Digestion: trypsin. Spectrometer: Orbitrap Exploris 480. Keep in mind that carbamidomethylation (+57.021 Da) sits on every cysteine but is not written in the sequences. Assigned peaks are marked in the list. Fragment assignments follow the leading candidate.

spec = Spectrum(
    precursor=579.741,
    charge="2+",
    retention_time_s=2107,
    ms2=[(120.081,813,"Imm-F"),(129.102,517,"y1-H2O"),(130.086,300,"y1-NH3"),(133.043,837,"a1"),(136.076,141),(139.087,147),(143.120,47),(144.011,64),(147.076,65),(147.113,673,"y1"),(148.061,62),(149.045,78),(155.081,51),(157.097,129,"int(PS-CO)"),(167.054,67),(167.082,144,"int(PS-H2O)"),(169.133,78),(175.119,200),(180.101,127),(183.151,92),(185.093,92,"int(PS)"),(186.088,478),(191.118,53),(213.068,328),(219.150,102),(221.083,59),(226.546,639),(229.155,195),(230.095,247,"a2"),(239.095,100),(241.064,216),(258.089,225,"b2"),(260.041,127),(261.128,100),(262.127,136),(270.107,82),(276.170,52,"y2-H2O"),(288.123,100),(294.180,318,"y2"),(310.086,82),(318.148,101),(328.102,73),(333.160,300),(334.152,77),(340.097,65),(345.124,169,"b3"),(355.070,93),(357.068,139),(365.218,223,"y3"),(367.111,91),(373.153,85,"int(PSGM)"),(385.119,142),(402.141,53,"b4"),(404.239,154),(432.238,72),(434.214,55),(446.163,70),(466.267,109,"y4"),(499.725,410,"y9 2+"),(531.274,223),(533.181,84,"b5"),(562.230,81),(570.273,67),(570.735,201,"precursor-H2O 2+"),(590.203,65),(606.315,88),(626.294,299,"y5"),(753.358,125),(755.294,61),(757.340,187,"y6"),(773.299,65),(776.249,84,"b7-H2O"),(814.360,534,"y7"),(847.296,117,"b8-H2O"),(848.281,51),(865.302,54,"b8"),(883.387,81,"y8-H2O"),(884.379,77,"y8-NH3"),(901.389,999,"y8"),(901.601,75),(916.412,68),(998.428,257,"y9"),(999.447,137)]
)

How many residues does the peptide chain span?
10 residues long.

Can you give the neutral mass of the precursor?
The neutral mass is 1157.467 Da, from (m/z − 1.00728) × 2.

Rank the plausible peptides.
CPSGMCTAFK
Chance of being right: 99%

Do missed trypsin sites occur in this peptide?
Missed sites: 0.

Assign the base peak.
Assignment for m/z 901.389: y8, i.e. the last 8 residues (SGMCTAFK), charge 1+.

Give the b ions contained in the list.
b2, b3, b4, b5 and b8.